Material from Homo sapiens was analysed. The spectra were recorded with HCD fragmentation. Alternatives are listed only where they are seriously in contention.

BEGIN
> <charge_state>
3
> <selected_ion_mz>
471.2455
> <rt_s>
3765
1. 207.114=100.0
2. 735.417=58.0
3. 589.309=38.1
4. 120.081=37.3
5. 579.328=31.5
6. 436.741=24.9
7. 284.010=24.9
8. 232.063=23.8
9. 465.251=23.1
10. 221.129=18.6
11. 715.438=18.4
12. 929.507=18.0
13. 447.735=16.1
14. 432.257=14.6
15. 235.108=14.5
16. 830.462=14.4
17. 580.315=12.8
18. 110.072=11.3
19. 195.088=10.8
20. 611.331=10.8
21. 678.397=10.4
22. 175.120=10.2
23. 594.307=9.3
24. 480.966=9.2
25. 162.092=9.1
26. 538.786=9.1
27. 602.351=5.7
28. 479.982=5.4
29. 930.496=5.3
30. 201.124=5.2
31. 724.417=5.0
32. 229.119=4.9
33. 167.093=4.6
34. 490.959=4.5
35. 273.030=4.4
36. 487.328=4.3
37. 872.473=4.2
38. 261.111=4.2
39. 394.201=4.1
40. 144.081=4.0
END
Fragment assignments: 207.114 a2, 735.417 y7, 589.309 y11++, 120.081 imm(F), 579.328 y5, 436.741 y8++, 465.251 y9++, 929.507 y9, 432.257 y4, 235.108 b2, 110.072 imm(H), 195.088 int(GH), 678.397 y6, 175.120 y1, 538.786 y10++, 167.093 int(GH-CO), 872.473 y8
Match: SFTFGHGVFSGLR
Confidence in the match: high
Precursor mass error: +7.2 ppm
Bonds covered: 9 of 12
Protein match: Amine oxidase [copper-containing] 2 (AOC2, O75106)
Taxon: Homo sapiens
Measured neutral mass: 1410.715 Da
Order not shown by the fragments: S1-F2, S10-L12